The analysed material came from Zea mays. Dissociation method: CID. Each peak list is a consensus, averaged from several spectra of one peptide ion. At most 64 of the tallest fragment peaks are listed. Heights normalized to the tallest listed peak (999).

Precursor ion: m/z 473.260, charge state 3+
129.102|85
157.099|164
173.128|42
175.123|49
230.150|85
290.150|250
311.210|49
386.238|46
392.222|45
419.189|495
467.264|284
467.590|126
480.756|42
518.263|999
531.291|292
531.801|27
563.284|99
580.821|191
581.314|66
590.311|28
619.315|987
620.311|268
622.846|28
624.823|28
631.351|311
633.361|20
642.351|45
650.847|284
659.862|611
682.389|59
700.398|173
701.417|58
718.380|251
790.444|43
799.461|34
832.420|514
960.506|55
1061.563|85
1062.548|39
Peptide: VGTVTKNVTVEDR
Reliability: 99%
Mods: none
Molecular formula: C59H104N18O22
Calculated monoisotopic mass: 1416.7573 Da
Share of listed intensity explained: 93%
Bond coverage: 12 of 12
Residues whose order the peaks leave open: none
Peak annotations: 175.123 [y1], 290.150 [y2], 419.189 [y3], 518.263 [y4], 619.315 [y5], 718.380 [y6], 832.420 [y7], 960.506 [y8], 480.756 [y8++], 1061.563 [y9], 531.291 [y9++], 580.821 [y10++], 631.351 [y11++], 659.862 [y12++], 157.099 [b2], 700.398 [b7], 799.461 [b8], 622.846 [y11-NH3++], 650.847 [y12-H2O++], 682.389 [b7-H2O], 129.102 [a2], 230.150 [a3], 467.264 [precursor-H2O+++], 467.590 [precursor-NH3+++], 531.801 [y9++ isotope], 581.314 [y10++ isotope], 620.311 [y5 isotope]